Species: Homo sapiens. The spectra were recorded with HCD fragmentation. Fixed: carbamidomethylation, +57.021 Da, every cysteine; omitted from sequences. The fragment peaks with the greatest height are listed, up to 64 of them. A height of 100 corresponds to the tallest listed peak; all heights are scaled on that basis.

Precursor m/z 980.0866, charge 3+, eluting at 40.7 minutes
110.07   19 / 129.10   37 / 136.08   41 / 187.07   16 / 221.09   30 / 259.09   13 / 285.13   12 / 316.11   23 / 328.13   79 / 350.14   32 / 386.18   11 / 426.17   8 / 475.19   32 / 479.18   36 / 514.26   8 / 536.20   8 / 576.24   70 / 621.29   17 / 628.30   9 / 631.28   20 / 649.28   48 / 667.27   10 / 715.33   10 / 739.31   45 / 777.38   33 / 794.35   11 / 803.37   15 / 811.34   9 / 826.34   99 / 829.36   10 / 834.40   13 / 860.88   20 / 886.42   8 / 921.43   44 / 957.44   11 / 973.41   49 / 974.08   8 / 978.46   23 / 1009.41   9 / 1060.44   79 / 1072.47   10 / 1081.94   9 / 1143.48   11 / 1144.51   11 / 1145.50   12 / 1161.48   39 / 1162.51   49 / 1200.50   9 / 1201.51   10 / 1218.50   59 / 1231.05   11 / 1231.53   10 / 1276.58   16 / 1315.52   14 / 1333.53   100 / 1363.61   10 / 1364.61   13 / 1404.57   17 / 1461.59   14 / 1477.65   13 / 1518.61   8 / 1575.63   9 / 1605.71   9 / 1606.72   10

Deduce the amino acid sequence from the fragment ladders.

Precursor m/z 980.0866 at 3+ works out to 2937.238 Da neutral mass.

Here is the y series, read from the C-terminus and starting from water plus a proton (19.018):
y 328.13: +309.11 = residues left unassigned
y 475.19: +147.06 = F
y 576.24: +101.05 = T
y 739.31: +163.07 = Y
y 826.34: +87.03 = S
y 973.41: +147.07 = F
y 1060.44: +87.03 = S
y 1161.48: +101.04 = T
y 1218.50: +57.02 = G
y 1333.53: +115.03 = tentatively D
y 1404.57: +71.04 = A
y 1461.59: +57.02 = G
y 1518.61: +57.02 = G
y 1575.63: +57.02 = G
Going from the last y ion to the whole peptide (MH+): 1362.62 = residues left unassigned

b series (read from the N-terminus; start 1.007, a proton):
b2 221.09: +220.08 = possibly G + Y (order not shown)
b3 350.14: +129.05 = E
b4 479.18: +129.04 = E
b5 536.20: +57.02 = G
b6 649.28: +113.08 = L/I
b7 777.38: +128.10 = K
b8 834.40: +57.02 = G
b9 921.43: +87.03 = S
b10 978.46: +57.03 = G
b 1276.58: +298.12 = residues left unassigned
b 1363.61: +87.03 = S
b 1477.65: +114.04 = tentatively N, or G + G
b 1605.71: +128.06 = possibly Q, or A + G (order not shown)

So far the sequence reads (220.08 Da)EEGLKGSG(298.12 Da)SGGGA(115.03 Da)GTSFSYTF(309.11 Da), with masses in place of the unread parts. Read L as L or I.

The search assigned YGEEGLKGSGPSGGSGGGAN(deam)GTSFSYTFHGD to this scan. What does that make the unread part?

220.08 = YG (calculated 220.085)
298.12 = PSGG (calculated 298.128)
115.03 = N(deam) (calculated 115.027)
309.11 = HGD (calculated 309.107)
Peptide mass: 2937.233 Da (calculated).

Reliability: 99%
Annotated peaks: 1333.53 y12; 826.34 y7; 1060.44 y9; 328.13 y3; 576.24 y5; 1218.50 y11; 973.41 y8; 649.28 b6; 739.31 y6; 921.43 b9; 136.08 imm Y; 1161.48 y10; 479.18 b4; 777.38 b7; 475.19 y4; 350.14 b3; 221.09 b2; 978.46 b10; 316.11 int GEE; 860.88 b20(2+); 631.28 b6-H2O; 110.07 imm H; 1404.57 y13; 621.29 a6; 1276.58 b14; 187.07 int GE; 803.37 b19(2+); 1315.52 y12-H2O; 1461.59 y14; 834.40 b8; 259.09 int EE; 1477.65 b17; 285.13 int FH; 794.35 b19-H2O(2+); 1144.51 b12-H2O; 1143.48 y10-H2O; 1363.61 b15; 1606.72 b19 13C; 667.27 y12(2+); 1201.51 y11-H2O 13C; 1575.63 y16; 1200.50 y11-H2O; 1009.41 y22(2+); 1605.71 b19; 536.20 b5; 974.08 parent-H2O(3+); 1518.61 y15